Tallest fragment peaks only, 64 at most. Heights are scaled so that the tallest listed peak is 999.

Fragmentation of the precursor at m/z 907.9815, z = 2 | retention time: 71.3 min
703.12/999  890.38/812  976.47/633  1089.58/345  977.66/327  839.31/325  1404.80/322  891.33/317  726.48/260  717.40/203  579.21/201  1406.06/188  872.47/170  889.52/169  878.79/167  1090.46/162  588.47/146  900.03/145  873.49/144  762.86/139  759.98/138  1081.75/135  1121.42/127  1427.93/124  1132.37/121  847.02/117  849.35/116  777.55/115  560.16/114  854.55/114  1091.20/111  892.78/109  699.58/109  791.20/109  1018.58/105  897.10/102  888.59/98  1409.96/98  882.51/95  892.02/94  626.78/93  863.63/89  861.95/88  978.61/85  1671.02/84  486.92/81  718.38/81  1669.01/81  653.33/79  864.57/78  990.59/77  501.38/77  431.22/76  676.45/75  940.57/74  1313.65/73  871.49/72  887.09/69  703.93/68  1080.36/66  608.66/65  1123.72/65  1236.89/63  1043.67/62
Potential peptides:
#1 [-17.0265]-QDALPAFISTAESLQIK | high
Mods: cyclisation to pyroglutamate on the N-terminus
Chemical formula: C82H131N19O27
Calculated monoisotopic mass: 1813.9462 Da
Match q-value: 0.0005
Observed mass: 1813.948 Da
Stretches of unproven order: Q1-L4, P5-A6, T10-A11, Q15-I16
Fragment annotation:
y13++	703.12
y9+	976.47
y10+	1089.58
y9+ iso1	977.66
b8+	839.31
y13+	1404.80
b7+	726.48
y6+	717.40
b6+	579.21
y8-NH3+	872.47
y8+	889.52
y10+ iso1	1090.46
y5+	588.47
b14+	1427.93
y6+ iso1	718.38
b16+	1669.01
y4+	501.38
y8-H2O+	871.49
b11-H2O+	1080.36
y11+	1236.89

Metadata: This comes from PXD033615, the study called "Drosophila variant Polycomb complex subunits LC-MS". organism=Drosophila melanogaster. Recorded for this sample: material: embryo nuclear extract; time: 12 to 24 h embryos; treatment: bait Ez and Jarid2 (split-tag); genotype: split-tag transgenic line; method: split-tag affinity purification. The digesting enzyme was trypsin. Fragmentation technique: CID. Low-resolution MS/MS; allow 0.5 m/z on fragment masses.